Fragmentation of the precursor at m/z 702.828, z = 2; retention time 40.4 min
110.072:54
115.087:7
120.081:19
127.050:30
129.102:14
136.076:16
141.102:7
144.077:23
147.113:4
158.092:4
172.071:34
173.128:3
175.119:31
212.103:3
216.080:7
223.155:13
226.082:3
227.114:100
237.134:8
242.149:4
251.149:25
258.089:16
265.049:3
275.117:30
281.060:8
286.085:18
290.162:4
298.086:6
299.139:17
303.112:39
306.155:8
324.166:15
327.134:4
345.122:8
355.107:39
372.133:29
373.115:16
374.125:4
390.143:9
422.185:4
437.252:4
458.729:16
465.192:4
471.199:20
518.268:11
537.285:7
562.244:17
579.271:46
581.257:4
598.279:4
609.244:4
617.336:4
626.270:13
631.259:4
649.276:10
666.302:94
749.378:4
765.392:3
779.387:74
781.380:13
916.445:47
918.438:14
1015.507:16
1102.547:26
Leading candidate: (+57.02)-NMSVHLSPC(+57.02)FR [85%] or something unlisted [15%]
Elemental formula: C59H93N19O17S2 | Matched intensity: 69% | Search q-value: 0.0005 | Source protein: Small ribosomal subunit protein uS17 (RPS11, P62280) | Protein's organism: Homo sapiens | Residues whose order the peaks leave open: P8-F10
Ions assigned:
175.119,y1
579.271,y4
666.302,y5
779.387,y6
916.445,y7
458.729,y7++
1015.507,y8
1102.547,y9
172.071,b1
303.112,b2
390.143,b3
626.270,b5
158.092,y1-NH3
465.192,y3-NH3
562.244,y4-NH3
649.276,y5-NH3
286.085,b2-NH3
372.133,b3-H2O
373.115,b3-NH3
471.199,b4-H2O
609.244,b5-NH3
144.077,a1
275.117,a2
598.279,a5
223.155,HL-CO internal
237.134,VH internal
251.149,HL internal
258.089,PC(+57.02) internal
306.155,SVH-H2O internal
324.166,SVH internal
345.122,SPC(+57.02) internal
437.252,SVHL internal
110.072,immonium H
120.081,immonium F

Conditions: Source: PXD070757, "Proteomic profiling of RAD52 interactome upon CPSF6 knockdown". The sample is from Homo sapiens. Cells lysed in HEPES/Triton buffer, anti-FLAG M2 agarose immunoprecipitation, SDS elution, short SDS-PAGE run, in-gel trypsin digestion, nanoLC-MS/MS on Q Exactive. The sample: strain: HEK293T; material: cells; treatment: RAD52-FLAG bait; extract: anti-FLAG immunoprecipitation. Digested with trypsin. Instrument and fragmentation method: Q Exactive, HCD.